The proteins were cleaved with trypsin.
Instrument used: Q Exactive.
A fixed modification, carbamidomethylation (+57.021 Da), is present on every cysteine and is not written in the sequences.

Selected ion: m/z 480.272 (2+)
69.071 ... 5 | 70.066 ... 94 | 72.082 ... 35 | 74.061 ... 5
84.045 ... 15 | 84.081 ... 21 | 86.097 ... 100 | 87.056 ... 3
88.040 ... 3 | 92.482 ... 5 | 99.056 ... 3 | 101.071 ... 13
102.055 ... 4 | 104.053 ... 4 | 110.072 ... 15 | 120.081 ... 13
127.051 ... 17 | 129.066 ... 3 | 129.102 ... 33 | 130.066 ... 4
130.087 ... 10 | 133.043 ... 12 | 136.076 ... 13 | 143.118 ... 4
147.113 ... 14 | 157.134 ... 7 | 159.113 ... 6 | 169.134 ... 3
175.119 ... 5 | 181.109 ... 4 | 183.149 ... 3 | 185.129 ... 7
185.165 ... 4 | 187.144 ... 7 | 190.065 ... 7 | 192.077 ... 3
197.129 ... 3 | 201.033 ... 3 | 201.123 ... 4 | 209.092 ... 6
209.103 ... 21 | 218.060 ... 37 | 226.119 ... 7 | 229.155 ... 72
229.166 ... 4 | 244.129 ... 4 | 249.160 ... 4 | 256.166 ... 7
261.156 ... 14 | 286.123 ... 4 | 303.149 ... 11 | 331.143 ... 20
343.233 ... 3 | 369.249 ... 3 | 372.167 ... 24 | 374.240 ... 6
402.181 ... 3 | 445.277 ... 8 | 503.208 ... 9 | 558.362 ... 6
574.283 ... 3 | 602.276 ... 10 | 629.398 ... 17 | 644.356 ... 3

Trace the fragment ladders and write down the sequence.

Precursor neutral mass is 958.529 Da (m/z 480.272, charge state 2+).

The y ladder begins at 19.018 (water plus a proton) and is read from the C-terminus:
y1 147.113: +128.095 = K
y2 261.156: +114.043 = N
y3 374.240: +113.084 = L/I
y4 445.277: +71.037 = A
y5 558.362: +113.085 = L/I
y6 629.398: +71.036 = A
Subtracting the last y ion from MH+: 330.14 = a gap, left open

With a proton (1.007) as the starting point, the b ladder from the N-terminus reads:
b2 218.060: +217.053 = a gap that could be C(+57.02) + G
b3 331.143: +113.083 = L/I
b4 402.181: +71.038 = A

Together the steps give [217.053 Da]LALALNK, with each open stretch written as its mass. Any L could be I.

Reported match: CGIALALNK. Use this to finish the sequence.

C(+57.02)G weighs 217.052, for the gap of 217.053.
Total: 958.527 Da calculated, 958.529 Da from the precursor.

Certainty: 99%
Peaks accounted for: [(84.08, "imm(K-17)"), (86.10, "imm(L/I)"), (87.06, "imm(N)"), (129.10, "y1-18"), (130.09, "y1-17"), (133.04, "a1"), (147.11, "y1"), (190.07, "a2"), (218.06, "b2"), (244.13, "y2-17"), (256.17, "internal ALA"), (261.16, "y2"), (303.15, "a3"), (331.14, "b3"), (369.25, "internal IALA"), (374.24, "y3"), (402.18, "b4"), (445.28, "y4"), (558.36, "y5"), (629.40, "y6")]